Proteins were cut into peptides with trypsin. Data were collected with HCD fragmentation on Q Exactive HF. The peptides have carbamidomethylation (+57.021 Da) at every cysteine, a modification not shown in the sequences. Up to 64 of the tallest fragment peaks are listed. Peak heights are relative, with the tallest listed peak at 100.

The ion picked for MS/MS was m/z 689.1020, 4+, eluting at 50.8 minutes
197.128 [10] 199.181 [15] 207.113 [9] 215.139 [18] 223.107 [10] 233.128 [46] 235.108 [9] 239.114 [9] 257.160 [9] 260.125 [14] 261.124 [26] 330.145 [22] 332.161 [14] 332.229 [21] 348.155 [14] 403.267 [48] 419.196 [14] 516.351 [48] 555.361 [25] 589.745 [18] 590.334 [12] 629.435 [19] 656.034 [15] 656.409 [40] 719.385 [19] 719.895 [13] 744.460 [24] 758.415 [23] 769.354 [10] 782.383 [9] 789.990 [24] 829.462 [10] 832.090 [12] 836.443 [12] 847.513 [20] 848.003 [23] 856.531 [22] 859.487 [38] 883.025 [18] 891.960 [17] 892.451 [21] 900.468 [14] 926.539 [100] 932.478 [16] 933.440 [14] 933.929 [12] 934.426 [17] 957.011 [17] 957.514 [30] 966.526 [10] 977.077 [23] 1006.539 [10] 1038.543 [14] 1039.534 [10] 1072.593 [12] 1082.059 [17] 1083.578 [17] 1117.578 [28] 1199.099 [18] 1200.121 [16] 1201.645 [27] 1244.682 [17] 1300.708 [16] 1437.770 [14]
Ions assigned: no assignments
What it could be: unidentified
Neutral mass: 2752.379 Da